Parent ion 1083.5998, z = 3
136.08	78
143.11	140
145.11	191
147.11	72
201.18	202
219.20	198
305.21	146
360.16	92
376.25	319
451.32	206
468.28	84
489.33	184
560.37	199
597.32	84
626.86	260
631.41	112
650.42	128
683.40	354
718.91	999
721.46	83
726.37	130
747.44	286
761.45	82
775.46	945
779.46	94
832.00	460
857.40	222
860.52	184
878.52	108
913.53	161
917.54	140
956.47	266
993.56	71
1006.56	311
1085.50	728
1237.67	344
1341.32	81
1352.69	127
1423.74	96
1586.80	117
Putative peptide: (itraq8)-QK(itraq8)EEELALLYADPFDVEAQK(itraq8), 0.99
Formula: C126[13C]21H234N33[15N]3O45; Monoisotopic mass: 3247.7744 Da; Share of listed intensity explained: 56%; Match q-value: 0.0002; Residues the ladder does not order: Q1-E5, A11-D12, P13-D15, A18-Q19
Peak labels:
* 451.32 = y1
* 650.42 = y3
* 779.46 = y4
* 878.52 = y5
* 1237.67 = y8
* 1423.74 = y10
* 1586.80 = y11
* 626.86 = b5²⁺
* 683.40 = b6²⁺
* 718.91 = b7²⁺
* 775.46 = b8²⁺
* 832.00 = b9²⁺
* 913.53 = b10²⁺
* 1006.56 = b12²⁺
* 761.45 = y4-H2O
* 860.52 = y5-H2O
* 136.08 = immonium Y
* 305.21 = tag ion

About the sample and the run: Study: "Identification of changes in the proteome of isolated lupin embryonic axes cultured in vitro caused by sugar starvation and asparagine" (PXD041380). The study's record names Lupinus albus and Lupinus mutabilis. Recorded for this sample: material: embryonic axes; time: 96 h in vitro culture; medium: Heller medium. Proteins were cut into peptides with trypsin. The instrument in this experiment was Q Exactive.